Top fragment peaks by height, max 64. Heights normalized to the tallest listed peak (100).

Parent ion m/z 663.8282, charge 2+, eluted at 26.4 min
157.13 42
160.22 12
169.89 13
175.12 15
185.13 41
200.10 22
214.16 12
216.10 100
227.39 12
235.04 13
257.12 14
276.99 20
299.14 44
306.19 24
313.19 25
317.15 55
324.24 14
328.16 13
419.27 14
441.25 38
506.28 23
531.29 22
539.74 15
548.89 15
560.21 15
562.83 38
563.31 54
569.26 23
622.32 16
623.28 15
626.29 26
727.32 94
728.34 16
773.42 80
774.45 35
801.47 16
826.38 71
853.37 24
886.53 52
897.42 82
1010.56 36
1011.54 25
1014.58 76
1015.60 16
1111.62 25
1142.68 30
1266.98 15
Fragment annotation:
mz,ion
216.10,b_2
727.32,y_7
897.42,y_9
826.38,y_8
317.15,b_3
299.14,b_3-H2O
626.29,y_6
569.26,y_5
728.34,y_7 iso1
Peptide call: TNTLAVTGGEDDK[+6.0201] [0.99]
Mods: a heavy SILAC label on K13
Chemical formula: C47[13C]6H89N15O24
Monoisotopic mass: 1325.6406 Da
Intensity explained: 34%
Order taken from the database: T1-N2, G9-K13

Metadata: Species of origin: Homo sapiens. Conditions of this sample: material: kidney cells; treatment: proteasome inhibitor MG132; dose: 1 mM; time: 16 hours; medium: SILAC DMEM with 10% dialyzed fetal bovine serum; extract: K-ε-GG ubiquitin remnant peptide enrichment; method: SILAC (heavy Arg10/Lys6 vs light), Orbitrap Elite; silac mix: ASB11 overexpression (heavy) vs empty vector (light). Cleavage enzyme: trypsin. Tandem mass spectra were obtained by HCD.